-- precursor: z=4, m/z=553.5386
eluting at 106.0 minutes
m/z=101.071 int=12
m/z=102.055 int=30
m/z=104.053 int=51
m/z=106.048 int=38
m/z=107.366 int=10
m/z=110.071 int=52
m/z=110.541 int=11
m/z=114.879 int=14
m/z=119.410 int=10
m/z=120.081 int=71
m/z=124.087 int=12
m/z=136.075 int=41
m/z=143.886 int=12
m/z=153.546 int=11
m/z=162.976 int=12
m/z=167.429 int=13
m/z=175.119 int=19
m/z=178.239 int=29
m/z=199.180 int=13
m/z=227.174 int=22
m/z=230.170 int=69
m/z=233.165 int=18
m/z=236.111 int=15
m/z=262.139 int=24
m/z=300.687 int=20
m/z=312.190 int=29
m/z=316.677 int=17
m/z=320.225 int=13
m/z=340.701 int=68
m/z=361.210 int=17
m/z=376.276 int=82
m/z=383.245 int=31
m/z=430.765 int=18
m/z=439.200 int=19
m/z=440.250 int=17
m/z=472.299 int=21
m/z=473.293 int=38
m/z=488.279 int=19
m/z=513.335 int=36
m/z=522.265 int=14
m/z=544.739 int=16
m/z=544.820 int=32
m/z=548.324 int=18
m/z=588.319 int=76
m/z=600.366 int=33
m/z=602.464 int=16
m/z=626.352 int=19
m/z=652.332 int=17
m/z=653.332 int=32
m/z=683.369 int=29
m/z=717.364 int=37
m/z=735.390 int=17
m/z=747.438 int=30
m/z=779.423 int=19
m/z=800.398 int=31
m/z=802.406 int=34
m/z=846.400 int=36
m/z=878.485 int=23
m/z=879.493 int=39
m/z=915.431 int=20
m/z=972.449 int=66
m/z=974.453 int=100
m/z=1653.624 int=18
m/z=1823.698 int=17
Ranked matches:
- K(tmt)DDEENYLDLFSHK(tmt), probability 99%
Mass error: -0.4 ppm | Backbone bonds with an ion: 12 of 13 | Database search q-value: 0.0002 | Protein match: K Homology domain-containing protein (KHDRBS1, A0ABI8AL60) | Protein positions: 139-152 | Organism: Felis catus | Neutral mass: 2210.125 Da
Matched peaks: {"376.276": "y1", "513.335": "y2", "600.366": "y3", "300.687": "y3^2+", "747.438": "y4", "430.765": "y5^2+", "488.279": "y6^2+", "544.820": "y7^2+", "626.352": "y8^2+", "683.369": "y9^2+", "473.293": "b2", "588.319": "b3", "717.364": "b4", "846.400": "b5", "102.055": "immonium E", "110.071": "immonium H", "120.081": "immonium F", "136.075": "immonium Y", "230.170": "cleaved tag"}

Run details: The sample under study is from Felis catus. Sample conditions: material: kidney medulla. The digesting enzyme was trypsin. The instrument in this experiment was Orbitrap Fusion Lumos.